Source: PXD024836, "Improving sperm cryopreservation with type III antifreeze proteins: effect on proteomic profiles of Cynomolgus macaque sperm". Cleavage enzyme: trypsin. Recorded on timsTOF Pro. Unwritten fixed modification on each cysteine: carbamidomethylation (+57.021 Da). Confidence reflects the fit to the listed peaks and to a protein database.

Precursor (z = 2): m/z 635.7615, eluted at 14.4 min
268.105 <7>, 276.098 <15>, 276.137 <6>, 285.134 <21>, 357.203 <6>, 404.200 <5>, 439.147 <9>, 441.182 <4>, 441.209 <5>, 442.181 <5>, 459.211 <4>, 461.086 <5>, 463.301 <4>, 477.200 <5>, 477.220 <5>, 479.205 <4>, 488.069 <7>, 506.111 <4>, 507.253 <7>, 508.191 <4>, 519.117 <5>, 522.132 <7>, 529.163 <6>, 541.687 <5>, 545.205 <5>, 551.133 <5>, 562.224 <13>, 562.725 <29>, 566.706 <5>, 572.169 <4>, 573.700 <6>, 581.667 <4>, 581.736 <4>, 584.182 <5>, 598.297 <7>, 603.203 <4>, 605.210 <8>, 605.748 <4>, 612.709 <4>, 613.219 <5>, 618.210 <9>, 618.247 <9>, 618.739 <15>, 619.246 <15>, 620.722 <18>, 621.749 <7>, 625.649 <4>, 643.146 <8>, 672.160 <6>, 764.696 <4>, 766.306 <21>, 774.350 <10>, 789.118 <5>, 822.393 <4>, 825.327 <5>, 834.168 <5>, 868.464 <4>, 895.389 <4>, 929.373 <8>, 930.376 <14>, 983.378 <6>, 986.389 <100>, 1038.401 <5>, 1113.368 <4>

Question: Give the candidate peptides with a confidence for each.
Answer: FHGYESACSGR (secure, 99%)

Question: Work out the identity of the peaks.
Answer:
986.389	y9
766.306	y7
285.134	b2
619.246	y6-H2O
562.224	y10++
929.373	y8
479.205	y4

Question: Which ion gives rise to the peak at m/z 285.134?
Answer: That peak, m/z 285.134, is b2: the first 2 residues (FH), charge 1+.

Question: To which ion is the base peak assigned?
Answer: m/z 986.389 is due to y9, that is, the last 9 residues (GYESACSGR), charge 1+.

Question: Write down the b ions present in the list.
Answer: b2.

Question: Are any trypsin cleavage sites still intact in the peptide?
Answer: None.